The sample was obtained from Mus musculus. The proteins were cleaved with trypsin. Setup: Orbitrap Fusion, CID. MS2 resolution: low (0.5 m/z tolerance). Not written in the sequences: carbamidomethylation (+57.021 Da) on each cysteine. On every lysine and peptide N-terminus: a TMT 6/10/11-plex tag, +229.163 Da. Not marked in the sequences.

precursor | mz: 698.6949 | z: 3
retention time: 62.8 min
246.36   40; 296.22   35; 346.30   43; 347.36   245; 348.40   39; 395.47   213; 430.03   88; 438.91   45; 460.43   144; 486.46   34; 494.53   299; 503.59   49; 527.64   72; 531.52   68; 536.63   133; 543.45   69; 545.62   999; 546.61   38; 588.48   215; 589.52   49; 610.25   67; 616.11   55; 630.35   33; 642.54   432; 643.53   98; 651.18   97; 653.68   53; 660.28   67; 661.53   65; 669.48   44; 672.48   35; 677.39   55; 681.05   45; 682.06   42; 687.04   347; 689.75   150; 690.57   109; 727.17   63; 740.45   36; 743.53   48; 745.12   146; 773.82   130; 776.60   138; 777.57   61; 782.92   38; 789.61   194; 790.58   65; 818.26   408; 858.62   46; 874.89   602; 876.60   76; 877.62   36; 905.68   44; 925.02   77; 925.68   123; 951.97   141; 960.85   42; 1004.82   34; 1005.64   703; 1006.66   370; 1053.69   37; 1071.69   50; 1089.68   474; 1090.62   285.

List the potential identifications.
NAAGVFSEPSESTGAITAR 99%

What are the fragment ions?
246.36,y2
347.36,y3
460.43,y4
531.52,y5
588.48,y6
776.60,y8
905.68,y9
1089.68,y11
545.62,y11 2+
653.68,y13 2+
727.17,y14 2+
486.46,b3
543.45,b4
642.54,b5
789.61,b6
395.47,b6 2+
876.60,b7
1005.64,b8
818.26,b15 2+
874.89,b16 2+
672.48,y7-NH3
1071.69,y11-H2O
536.63,y11-H2O 2+
858.62,b7-H2O
651.18,b11-H2O 2+
745.12,b13-H2O 2+
589.52,y6 isotope
643.53,b5 isotope
777.57,y8 isotope
790.58,b6 isotope
877.62,b7 isotope
1006.66,b8 isotope
1090.62,y11 isotope

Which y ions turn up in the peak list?
y2, y3, y4, y5, y6, y8, y9, y11, y13 and y14.